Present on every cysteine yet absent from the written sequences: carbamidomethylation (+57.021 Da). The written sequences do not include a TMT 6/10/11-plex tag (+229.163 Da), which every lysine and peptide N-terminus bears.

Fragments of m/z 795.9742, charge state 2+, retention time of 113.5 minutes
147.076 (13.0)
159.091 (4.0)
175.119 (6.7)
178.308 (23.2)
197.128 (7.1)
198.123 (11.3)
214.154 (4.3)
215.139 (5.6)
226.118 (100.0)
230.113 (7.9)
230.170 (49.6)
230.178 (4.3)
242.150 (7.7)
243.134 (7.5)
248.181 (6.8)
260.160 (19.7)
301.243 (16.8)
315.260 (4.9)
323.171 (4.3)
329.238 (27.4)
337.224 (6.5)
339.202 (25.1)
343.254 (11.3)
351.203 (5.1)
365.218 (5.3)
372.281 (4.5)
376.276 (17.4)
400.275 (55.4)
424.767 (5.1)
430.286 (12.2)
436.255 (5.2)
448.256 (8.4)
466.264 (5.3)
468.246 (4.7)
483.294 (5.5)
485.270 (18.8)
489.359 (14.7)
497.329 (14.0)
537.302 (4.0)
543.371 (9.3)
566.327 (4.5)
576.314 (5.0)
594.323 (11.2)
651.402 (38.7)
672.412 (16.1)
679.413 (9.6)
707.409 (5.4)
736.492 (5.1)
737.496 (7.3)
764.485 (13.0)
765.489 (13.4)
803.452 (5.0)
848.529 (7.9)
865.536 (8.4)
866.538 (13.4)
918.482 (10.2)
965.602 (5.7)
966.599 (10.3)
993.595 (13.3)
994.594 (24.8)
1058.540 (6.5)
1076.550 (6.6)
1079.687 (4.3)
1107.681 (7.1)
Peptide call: VAPPGLTQIPQIQ [0.99]
Calculated monoisotopic mass: 1589.9344 Da | Error: -0.3 ppm | Intensity explained: 46% | Backbone bonds with an ion: 10 of 12 | Protein: Sodium/potassium-transporting ATPase subunit beta-1 (Atp1b1, P14094) | Location: 72-84 | Measured neutral mass: 1589.934 Da | Cleavage: one end was not made by the enzyme
Peak identities:
b2	400.275
intact tag	230.170
b5	651.402
b1	329.238
int QIP	339.202
y2	260.160
y4	485.270
a1	301.243
b3	497.329
b8	993.595
y1	147.076
b6	764.485
int PPGLTQ	594.323
b7	865.536
y2-H2O	242.150
y2-NH3	243.134
a8	965.602
int PPGLT	466.264
int PPGL	365.218
a6	736.492
y4-NH3	468.246
a2	372.281
int APPG	323.171

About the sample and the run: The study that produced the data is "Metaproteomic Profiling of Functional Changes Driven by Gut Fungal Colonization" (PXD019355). The specimen is from Mus musculus. Experimental condition: material: jejunal tissue. Peptides were generated by digestion with trypsin. Spectra were acquired by HCD fragmentation; the instrument was Orbitrap Fusion Lumos.